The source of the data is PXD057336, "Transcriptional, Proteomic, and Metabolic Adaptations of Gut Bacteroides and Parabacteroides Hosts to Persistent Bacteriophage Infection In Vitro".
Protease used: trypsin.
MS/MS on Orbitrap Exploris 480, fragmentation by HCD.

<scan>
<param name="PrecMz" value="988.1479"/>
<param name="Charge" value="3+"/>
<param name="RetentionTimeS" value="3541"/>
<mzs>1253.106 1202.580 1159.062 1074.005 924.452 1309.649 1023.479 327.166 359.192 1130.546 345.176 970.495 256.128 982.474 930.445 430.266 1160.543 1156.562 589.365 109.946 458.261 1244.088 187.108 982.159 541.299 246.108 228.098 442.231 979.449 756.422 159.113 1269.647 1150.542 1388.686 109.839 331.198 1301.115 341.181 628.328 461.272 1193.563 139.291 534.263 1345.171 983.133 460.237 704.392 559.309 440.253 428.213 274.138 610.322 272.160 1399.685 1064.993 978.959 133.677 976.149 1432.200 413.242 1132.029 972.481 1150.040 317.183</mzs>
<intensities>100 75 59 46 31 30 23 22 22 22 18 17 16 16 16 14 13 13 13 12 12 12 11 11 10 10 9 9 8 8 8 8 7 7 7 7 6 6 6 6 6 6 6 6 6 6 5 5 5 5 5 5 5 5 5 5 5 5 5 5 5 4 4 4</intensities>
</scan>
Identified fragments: y23^2 at 1253.106, y22^2 at 1202.580, y21^2 at 1159.062, y19^2 at 1074.005, y24^2 at 1309.649, y18^2 at 1023.479, b4-18 at 327.166, int SSAL at 359.192, y20^2 at 1130.546, b4 at 345.176, y8 at 970.495, b3-18 at 256.128, precursor-17^3 at 982.474, y16^2 at 930.445, a5 at 430.266, y10 at 1156.562, y5 at 589.365, b5 at 458.261, y23-18^2 at 1244.088, b2 at 187.108, precursor-18^3 at 982.159, b6-18 at 541.299, int SSA at 246.108, int SSA-18 at 228.098, y17-17^2 at 979.449, a2 at 159.113, y11 at 1269.647, y21-17^2 at 1150.542, y26^2 at 1388.686, y24-17^2 at 1301.115, b7-18 at 628.328, y4 at 461.272, y22-18^2 at 1193.563, y25^2 at 1345.171, y6 at 704.392, b6 at 559.309, b5-18 at 440.253, b3 at 274.138, int SAL at 272.160, b27-18^2 at 1399.685, y19-18^2 at 1064.993, y17-18^2 at 978.959, y27^2 at 1432.200, int LEIG at 413.242, y21-18^2 at 1150.040, a4 at 317.183
Proposed sequence: VSSALTSGLTADC[+57.0215]TSLEIGEHEDKKEGK
Certainty: 0.99
Modified residues: carbamidomethylation on C13
Explained intensity: 83%
Backbone bonds with an ion: 17 of 27
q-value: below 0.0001
Stretches of unproven order: A11-D12, C13-E17, G19-E20, H21-E22, K25-K28